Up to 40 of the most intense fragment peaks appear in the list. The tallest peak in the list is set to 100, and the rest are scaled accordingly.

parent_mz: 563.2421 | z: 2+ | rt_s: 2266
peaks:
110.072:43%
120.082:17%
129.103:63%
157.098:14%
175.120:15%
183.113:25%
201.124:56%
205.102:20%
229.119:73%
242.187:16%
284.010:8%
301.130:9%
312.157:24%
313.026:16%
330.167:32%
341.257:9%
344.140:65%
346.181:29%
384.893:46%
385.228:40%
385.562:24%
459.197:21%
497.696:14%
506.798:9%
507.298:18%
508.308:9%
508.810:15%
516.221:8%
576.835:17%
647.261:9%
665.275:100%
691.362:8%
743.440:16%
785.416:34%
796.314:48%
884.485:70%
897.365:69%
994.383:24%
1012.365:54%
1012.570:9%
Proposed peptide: IDTMGTYHGM
ID confidence: 90%
Mods: none
Formula: C47H72N12O16S2
Theoretical neutral mass: 1124.4631 Da
Precursor mass error: +5.8 ppm
Bond coverage: 4 of 9
From protein: Parafibromin (CDC73, Q6P1J9)
Measured neutral mass: 1124.470 Da
What each peak is:
m/z 665.275: y_6
m/z 229.119: b_2
m/z 897.365: y_8
m/z 344.140: y_3
m/z 201.124: a_2
m/z 796.314: y_7
m/z 110.072: imm. H
m/z 330.167: b_3
m/z 994.383: y_9-H2O
m/z 312.157: b_3-H2O
m/z 459.197: int(GTYH)
m/z 497.696: y_9-H2O²⁺
m/z 301.130: int(YH)
m/z 647.261: y_6-H2O

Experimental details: The sample under study is from Homo sapiens. These are HCD spectra.